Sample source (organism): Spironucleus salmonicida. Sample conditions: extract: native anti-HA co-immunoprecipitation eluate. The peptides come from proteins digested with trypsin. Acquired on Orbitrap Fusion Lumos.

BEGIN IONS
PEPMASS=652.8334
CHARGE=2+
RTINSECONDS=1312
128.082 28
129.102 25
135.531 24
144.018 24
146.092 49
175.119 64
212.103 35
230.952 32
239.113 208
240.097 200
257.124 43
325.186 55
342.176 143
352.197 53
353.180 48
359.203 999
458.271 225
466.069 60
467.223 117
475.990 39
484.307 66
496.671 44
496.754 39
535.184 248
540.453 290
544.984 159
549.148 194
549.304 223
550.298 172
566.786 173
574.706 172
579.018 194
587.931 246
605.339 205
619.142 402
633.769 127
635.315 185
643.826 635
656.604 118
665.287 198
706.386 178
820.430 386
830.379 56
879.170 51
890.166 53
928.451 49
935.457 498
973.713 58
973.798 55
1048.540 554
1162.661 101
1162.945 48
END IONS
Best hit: QQIDNTFVPSR
Posterior probability: 99%
Elemental formula: C56H89N17O19
Intensity explained: 53%
Bonds covered: 8 of 10
Precursor neutral mass: 1303.652 Da
Matched peaks: y1 175.119; b2-18 239.113; b2-17 240.097; b2 257.124; y3-17 342.176; b3-18 352.197; b3-17 353.180; y3 359.203; y4 458.271; b4-18 467.223; y5 605.339; p-18(2+) 643.826; y6 706.386; y7 820.430; b8-18 928.451; y8 935.457; y9 1048.540